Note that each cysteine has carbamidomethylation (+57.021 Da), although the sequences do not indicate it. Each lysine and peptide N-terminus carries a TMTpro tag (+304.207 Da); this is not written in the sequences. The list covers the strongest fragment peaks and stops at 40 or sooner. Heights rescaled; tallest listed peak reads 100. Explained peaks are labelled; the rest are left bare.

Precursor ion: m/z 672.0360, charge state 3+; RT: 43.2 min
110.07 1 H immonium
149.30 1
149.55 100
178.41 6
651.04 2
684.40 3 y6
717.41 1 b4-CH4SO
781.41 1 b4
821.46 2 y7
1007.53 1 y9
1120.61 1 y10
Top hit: TM(ox)VEIIADHPAELVR (confidence 90%)
Formula: C82[13C]7H149N21[15N]2O27S | Bonds covered: 5 of 14 | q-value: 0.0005 | Protein's organism: Homo sapiens | Order not fixed by the main ion series: T1-E4, A7-D8, P10-R15

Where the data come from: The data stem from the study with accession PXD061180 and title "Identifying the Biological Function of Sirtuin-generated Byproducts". The sample derives from Homo sapiens. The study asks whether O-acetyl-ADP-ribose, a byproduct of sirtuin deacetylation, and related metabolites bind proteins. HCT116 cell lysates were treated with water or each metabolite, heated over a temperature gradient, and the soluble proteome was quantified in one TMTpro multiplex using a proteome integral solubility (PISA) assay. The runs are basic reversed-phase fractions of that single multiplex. Conditions of this sample: strain: HCT116; material: cell lysate; extract: soluble fraction after 48-58 °C heat gradient; multiplexed treatments: water control, O-acetyl-ADP-ribose, ADP-ribose, nicotinamide, NAD, AMP (1 mM each). Digestion protease: trypsin. The instrument in this experiment was Orbitrap Fusion Lumos; ions were fragmented by HCD.